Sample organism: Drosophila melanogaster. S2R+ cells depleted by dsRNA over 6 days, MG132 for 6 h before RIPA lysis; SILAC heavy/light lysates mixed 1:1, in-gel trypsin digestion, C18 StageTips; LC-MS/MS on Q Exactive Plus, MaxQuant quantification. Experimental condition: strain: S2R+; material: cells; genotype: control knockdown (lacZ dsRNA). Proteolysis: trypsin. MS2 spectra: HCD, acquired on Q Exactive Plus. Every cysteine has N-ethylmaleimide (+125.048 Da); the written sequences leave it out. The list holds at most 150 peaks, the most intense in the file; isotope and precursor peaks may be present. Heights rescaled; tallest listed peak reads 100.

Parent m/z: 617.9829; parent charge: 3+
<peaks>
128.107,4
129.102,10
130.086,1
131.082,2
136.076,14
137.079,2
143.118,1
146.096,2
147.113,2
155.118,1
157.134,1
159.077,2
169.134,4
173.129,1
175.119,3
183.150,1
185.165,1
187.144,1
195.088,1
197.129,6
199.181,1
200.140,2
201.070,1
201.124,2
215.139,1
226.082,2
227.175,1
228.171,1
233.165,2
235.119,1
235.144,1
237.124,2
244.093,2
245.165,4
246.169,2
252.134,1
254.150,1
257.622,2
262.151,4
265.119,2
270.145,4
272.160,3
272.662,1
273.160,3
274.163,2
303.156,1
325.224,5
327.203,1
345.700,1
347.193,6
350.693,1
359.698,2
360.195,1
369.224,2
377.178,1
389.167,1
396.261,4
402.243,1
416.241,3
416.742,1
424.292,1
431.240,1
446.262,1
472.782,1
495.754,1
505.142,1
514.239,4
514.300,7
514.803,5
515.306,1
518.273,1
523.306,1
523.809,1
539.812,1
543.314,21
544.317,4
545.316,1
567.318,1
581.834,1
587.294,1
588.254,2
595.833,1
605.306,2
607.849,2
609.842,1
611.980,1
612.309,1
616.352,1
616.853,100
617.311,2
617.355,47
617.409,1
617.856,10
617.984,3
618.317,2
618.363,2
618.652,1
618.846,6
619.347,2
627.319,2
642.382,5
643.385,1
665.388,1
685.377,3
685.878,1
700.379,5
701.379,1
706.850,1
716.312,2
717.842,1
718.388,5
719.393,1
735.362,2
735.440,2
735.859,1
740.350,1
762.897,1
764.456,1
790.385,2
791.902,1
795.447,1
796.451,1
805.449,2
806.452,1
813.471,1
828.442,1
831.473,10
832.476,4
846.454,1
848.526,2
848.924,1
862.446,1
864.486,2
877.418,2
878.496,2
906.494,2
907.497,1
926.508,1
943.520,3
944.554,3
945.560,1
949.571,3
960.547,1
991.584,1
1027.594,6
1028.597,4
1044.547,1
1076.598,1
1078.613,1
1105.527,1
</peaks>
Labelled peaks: a1+ 128.107, imm(Y) 136.076, imm(Y) iso1 137.079, y1+ 175.119, b2-H2O+ 252.134, y4++ 257.622, y2+ 262.151, b2+ 270.145, y3+ 377.178, y8++ 495.754, y4+ 514.239, p-H2O+++ 611.980, p-H2O+++ iso1 612.309, p+++ 617.984, p+++ iso1 618.317, p+++ iso2 618.652, y5+ 627.319, y12++ 706.850, y13++ 735.362, y13++ iso1 735.859, y6+ 790.385, y14++ 791.902, y15++ 848.924, b8+ 862.446, y7+ 877.418, b10-H2O+ 1044.547, y9+ 1105.527
Possible identities: {"[+42.0106]-INIGHGIDLSYLHDSR": 0.85, "other": 0.15}
Modifications: acetylation on the N-terminus; Elemental formula: C81H126N24O26; Calculated monoisotopic mass: 1850.9275 Da; Precursor error: -0.3 ppm; Explained intensity: 13%; Bond coverage: 13 of 15; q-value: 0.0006; From protein: Uncharacterized protein DmX (Rbcn-3A, Q24593); Taxon: Drosophila melanogaster